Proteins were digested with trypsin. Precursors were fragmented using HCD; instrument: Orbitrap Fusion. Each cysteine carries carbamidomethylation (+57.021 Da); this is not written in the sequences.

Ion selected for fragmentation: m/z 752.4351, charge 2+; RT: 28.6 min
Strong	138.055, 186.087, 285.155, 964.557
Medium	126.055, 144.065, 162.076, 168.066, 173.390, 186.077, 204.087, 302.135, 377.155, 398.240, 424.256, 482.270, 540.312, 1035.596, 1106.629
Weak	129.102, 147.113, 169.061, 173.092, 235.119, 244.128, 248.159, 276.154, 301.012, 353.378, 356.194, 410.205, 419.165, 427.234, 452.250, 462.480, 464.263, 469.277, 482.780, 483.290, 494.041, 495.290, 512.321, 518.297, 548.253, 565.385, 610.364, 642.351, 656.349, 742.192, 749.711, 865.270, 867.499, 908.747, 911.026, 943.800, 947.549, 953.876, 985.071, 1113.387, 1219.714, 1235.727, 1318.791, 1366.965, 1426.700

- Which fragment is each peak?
  964.557: y9, 285.155: b3, 186.087: b2, 482.270: y4, 1035.596: y10, 1106.629: y11, 398.240: b4, 540.312: b6, 469.277: b5, 129.102: y1-H2O, 867.499: y8, 610.364: y5, 482.780: y9²⁺, 169.061: b2-NH3, 1219.714: y12, 483.290: int PGSIK, 147.113: y1, 235.119: int PH, 464.263: y4-H2O, 452.250: b5-NH3, 1318.791: y13, 518.297: y10²⁺, 512.321: a6, 248.159: y2

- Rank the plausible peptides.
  {"GQVLAAPGSIKPHTK": "very strong, 99%"}

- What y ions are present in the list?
  y1, y2, y4, y5, y8, y9, y10, y11, y12 and y13.

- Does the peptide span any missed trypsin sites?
  None were missed.